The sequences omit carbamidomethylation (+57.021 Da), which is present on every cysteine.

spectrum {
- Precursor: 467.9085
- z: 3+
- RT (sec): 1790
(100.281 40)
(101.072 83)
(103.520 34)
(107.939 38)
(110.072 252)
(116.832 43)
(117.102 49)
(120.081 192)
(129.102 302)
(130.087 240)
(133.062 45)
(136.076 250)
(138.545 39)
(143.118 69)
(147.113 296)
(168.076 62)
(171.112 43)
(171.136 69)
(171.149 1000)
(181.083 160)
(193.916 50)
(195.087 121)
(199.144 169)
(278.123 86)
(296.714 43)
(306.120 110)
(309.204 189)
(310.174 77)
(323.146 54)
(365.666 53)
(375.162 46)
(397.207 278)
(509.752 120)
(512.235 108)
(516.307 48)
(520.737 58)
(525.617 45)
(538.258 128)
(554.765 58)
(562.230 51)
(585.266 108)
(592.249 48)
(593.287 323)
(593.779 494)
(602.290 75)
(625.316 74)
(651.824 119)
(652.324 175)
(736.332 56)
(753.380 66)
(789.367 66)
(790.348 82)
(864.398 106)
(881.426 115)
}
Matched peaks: 171.15 [a2]; 593.78 [y10-NH3++]; 593.29 [y10-H2O++]; 129.10 [y1-H2O]; 147.11 [y1]; 397.21 [y3]; 110.07 [immonium H]; 136.08 [immonium Y]; 130.09 [y1-NH3]; 652.32 [y11++ isotope]; 199.14 [b2]; 538.26 [y9++]; 195.09 [internal GH]; 509.75 [y8++]; 651.82 [y11++]; 881.43 [y7]; 512.24 [y4]; 864.40 [y7-NH3]; 101.07 [immonium Q]; 310.17 [y2]; 602.29 [y10++]; 625.32 [y5]; 753.38 [y6]; 323.15 [internal QGH]
Proposed peptide: VVQGHQQLDSYK (99%)
Chemical formula: C61H96N18O20; Precursor mass error: -0.8 ppm; Share of listed intensity explained: 71%; Cleavages seen: 11 of 11; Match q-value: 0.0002; Protein: Ubiquitin-like modifier-activating enzyme 1 (Uba1, Q02053); Protein positions: 912-923; Measured neutral mass: 1400.704 Da

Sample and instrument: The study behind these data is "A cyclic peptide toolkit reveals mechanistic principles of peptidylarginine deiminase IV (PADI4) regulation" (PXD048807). Species sampled: Mus musculus. Protease for the digest: trypsin. Fragmentation: HCD; instrument: Q Exactive.